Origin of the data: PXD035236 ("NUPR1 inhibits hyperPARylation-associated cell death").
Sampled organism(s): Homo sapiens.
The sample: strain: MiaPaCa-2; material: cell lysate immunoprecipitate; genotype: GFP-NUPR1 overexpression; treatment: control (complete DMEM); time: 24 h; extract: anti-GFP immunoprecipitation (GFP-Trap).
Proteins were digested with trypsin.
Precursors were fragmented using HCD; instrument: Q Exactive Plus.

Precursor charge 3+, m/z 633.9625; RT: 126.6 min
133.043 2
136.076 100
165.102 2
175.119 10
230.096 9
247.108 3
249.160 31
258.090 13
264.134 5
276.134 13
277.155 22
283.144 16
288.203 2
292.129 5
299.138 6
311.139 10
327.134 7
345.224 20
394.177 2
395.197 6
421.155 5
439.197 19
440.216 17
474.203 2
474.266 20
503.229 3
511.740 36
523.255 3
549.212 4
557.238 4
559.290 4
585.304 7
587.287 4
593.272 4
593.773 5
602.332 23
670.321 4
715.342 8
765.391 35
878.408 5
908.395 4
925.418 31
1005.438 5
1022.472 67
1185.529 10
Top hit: LYYFQYPC[+57.0215]YQEGLR (confident)
Modified residues: carbamidomethylation on C8
Precursor error: -0.3 ppm
Cleavages seen: 11 of 13
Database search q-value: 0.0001
Protein: DNA dC->dU-editing enzyme APOBEC-3C (APOBEC3C, Q9NRW3)
Precursor neutral mass: 1898.866 Da
Peak labels: {"immonium Y": 136.076, "y8": 1022.472, "y8^2+": 511.740, "y6": 765.391, "y7": 925.418, "a2": 249.160, "b2": 277.155, "y3": 345.224, "y4": 474.266, "int YFQ": 439.197, "b3": 440.216, "int YF-CO": 283.144, "int PC[+57.0215]": 258.090, "int FQ": 276.134, "int YF": 311.139, "y1": 175.119, "y9": 1185.529, "int PC[+57.0215]-CO": 230.096, "b5": 715.342, "int YY": 327.134, "y5-NH3": 585.304, "int YY-CO": 299.138, "int QY": 292.129, "y8-NH3": 1005.438, "int YPC[+57.0215]": 421.155, "int QY-CO": 264.134, "b6": 878.408, "y9^2+ isotope": 593.773, "a4": 559.290, "b4": 587.287, "y9^2+": 593.272, "int QYPC[+57.0215]": 549.212, "y7-NH3": 908.395, "y8-NH3^2+": 503.229, "int YYF": 474.203, "immonium C(cam)": 133.043, "y2": 288.203}